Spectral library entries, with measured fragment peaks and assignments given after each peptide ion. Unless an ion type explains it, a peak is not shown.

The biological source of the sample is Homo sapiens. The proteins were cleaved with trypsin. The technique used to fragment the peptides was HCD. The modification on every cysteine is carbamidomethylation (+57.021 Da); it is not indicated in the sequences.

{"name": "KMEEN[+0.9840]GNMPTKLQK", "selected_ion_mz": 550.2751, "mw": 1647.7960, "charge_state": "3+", "peak_mz": [129.103, 130.087, 147.113, 242.150, 257.161, 258.145, 261.091, 275.173, 327.204, 343.235, 357.730, 388.256, 440.287, 518.233, 544.266, 544.599, 617.399, 690.278, 695.336, 696.443, 714.452, 760.861, 787.296, 804.321, 845.487, 935.361], "RelativeIntensity": [89, 26, 51, 8, 8, 13, 8, 10, 12, 7, 32, 17, 10, 8, 11, 25, 15, 9, 11, 8, 100, 21, 24, 52, 7, 13], "ann": ["y1-H2O+", "y1-NH3+", "y1+", "internal LQ", "y2-H2O+", "y2-NH3+", "internal ME", "y2+", "internal PTK", "internal TKL", "y6++", "y3+", "internal PTKL", "b4+", "prec-H2O+++", "prec-NH3+++", "y5+", "b6+", "y12++", "y6-H2O+", "y6+", "y13++", "b7-NH3+", "b7+", "y7+", "b8+"]}
P(correct): 0.95

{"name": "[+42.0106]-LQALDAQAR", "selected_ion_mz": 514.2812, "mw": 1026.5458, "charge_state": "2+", "peak_mz": [128.107, 158.093, 175.119, 200.103, 266.150, 284.160, 337.185, 355.200, 374.216, 427.727, 428.228, 445.252, 560.281, 673.362, 744.400, 855.435], "RelativeIntensity": [77, 3, 20, 4, 29, 35, 4, 5, 4, 5, 12, 76, 46, 48, 100, 19], "ann": ["a1+", "y1-NH3+", "y1+", "internal QA", "b2-H2O+", "b2+", "y6++", "b3+", "y3+", "y8-H2O++", "y4-NH3+", "y4+", "y5+", "y6+", "y7+", "y8-NH3+"]}
P(correct): 0.99